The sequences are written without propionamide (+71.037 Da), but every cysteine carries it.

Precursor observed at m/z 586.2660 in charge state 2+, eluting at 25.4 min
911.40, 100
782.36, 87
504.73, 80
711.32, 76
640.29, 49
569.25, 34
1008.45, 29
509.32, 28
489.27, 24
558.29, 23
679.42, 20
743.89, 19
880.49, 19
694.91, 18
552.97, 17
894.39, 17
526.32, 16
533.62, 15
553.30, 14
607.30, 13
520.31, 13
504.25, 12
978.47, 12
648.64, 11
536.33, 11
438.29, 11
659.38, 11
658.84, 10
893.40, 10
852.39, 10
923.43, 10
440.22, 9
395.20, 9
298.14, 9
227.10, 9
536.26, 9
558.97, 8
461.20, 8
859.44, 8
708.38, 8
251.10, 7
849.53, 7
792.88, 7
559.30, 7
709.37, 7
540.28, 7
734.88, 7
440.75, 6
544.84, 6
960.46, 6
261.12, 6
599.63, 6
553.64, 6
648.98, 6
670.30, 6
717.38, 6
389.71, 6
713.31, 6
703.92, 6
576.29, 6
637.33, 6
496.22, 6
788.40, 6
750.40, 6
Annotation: internal-PE (227.10), b2 (261.12), internal-PEA (298.14), y3 (395.20), internal-PEAAA (440.22), b4 (461.20), y9-NH3++ (496.22), y9++ (504.73), y4 (569.25), y5 (640.29), y6 (711.32), y7 (782.36), y8-H2O (893.40), y8 (911.40), y9 (1008.45)
Best hit: YPEAAACYGR (very strong, 99%)
Calculated monoisotopic mass: 1170.5128 Da; Share of listed intensity explained: 50%; Cleavages seen: 7 of 9; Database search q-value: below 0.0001; From protein: E3 ubiquitin-protein ligase CHIP (STUB1, Q9UNE7); Location: 42-51; Protein's organism: Homo sapiens; Observed mass: 1170.517 Da; Order not fixed by the main ion series: Y8-R10

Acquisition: Source species: Homo sapiens. Recorded for this sample: material: cerebral cortex; clinical group: Alzheimer disease; extract: sarkosyl-insoluble fraction. Digestion was done with trypsin. Run on timsTOF Pro.